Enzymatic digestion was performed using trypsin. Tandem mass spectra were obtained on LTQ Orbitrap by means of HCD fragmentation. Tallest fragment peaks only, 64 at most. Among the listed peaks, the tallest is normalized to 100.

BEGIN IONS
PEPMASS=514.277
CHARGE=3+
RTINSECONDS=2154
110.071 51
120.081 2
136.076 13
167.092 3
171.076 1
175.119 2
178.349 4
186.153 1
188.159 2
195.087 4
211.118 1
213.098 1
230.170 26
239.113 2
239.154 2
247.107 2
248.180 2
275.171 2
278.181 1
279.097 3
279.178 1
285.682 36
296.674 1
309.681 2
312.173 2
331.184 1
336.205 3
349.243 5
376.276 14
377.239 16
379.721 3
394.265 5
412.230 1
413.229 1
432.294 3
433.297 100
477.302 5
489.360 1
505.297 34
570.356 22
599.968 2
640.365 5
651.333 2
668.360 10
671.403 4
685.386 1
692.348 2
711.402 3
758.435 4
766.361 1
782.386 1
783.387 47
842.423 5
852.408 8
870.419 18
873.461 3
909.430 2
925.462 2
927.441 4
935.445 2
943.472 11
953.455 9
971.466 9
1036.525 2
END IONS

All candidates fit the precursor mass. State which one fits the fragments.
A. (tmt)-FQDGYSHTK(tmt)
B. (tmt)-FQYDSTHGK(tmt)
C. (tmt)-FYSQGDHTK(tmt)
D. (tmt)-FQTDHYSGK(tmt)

B, i.e. (tmt)-FQYDSTHGK(tmt).

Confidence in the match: 0.99
Ion assignments: {"110.071": "imm(H)", "120.081": "imm(F)", "136.076": "imm(Y)", "167.092": "int HG-CO", "195.087": "int HG", "211.118": "int TH-CO", "230.170": "tag ion", "239.113": "int TH", "279.097": "int YD", "285.682": "y3²⁺", "336.205": "y4²⁺", "349.243": "a1", "376.276": "y1", "377.239": "b1", "379.721": "y5²⁺", "433.297": "y2", "477.302": "a2", "505.297": "b2", "570.356": "y3", "640.365": "a3", "651.333": "b3-NH3", "668.360": "b3", "671.403": "y4", "758.435": "y5", "766.361": "b4-NH3", "783.387": "b4", "842.423": "a5", "852.408": "b5-H2O", "870.419": "b5", "873.461": "y6", "943.472": "a6", "953.455": "b6-H2O", "971.466": "b6", "1036.525": "y7"}